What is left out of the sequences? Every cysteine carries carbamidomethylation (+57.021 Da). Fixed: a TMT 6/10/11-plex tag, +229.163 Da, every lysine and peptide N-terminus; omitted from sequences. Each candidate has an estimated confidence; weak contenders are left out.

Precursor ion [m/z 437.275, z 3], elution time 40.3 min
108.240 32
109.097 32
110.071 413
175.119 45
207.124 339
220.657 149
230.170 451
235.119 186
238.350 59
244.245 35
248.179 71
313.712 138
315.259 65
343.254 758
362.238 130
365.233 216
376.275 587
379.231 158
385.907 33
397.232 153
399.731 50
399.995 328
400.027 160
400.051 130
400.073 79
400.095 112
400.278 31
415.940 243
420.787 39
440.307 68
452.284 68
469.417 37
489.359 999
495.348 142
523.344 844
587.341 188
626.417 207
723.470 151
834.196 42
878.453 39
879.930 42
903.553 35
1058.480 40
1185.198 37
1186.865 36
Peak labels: 489.359 [y2], 523.344 [b3-CH4SO], 343.254 [b1], 376.275 [y1], 230.170 [intact tag], 110.071 [immonium H], 207.124 [int. PH-CO], 415.940 [parent-CH4SO+++], 626.417 [y3], 587.341 [b3], 235.119 [int. PH], 723.470 [y4], 313.712 [y3++], 362.238 [y4++], 440.307 [b2], 315.259 [a1]
Ranking:
1. LPM(+15.99)PHLK, 90%
2. LPM(+15.99)PHIK, 5%
Intensity explained: 70%
Cleavages seen: 6 of 6
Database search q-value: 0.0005
Stretches of unproven order: none

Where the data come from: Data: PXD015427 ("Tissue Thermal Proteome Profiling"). The sample is from Rattus norvegicus. Digest: trypsin. For these measurements the instrument was Q Exactive and fragmentation was done by HCD.